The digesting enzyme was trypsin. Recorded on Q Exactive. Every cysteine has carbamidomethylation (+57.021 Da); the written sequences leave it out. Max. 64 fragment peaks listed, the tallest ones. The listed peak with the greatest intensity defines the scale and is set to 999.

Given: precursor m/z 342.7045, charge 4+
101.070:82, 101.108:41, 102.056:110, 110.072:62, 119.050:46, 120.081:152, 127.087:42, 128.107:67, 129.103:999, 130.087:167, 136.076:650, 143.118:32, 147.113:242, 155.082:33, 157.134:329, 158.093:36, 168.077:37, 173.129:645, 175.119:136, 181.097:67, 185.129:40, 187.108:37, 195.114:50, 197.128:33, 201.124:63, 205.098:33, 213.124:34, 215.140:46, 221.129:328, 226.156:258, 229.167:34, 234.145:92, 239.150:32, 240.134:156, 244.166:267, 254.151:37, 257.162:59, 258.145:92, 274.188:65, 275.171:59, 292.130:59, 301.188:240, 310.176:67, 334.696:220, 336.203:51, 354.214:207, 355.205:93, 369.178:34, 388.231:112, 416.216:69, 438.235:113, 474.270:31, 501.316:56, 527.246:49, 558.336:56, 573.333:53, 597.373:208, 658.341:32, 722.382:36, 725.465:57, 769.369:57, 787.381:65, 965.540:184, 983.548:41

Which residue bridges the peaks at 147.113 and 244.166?
The peaks are 97.053 apart, matching proline (P) with residue mass 97.053.

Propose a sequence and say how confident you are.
{"AISIEEKPKQPK": "near certain"}

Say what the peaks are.
imm(Q) 101.07 | imm(K) 101.11 | imm(E) 102.06 | y1-H2O 129.10 | y1-NH3 130.09 | y1 147.11 | a2 157.13 | b2 185.13 | y2-H2O 226.16 | y2 244.17 | b3-H2O 254.15 | y3-H2O 354.21 | y5 597.37 | y6 725.47 | y8-H2O 965.54 | y8 983.55

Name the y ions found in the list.
y1, y2, y5, y6 and y8.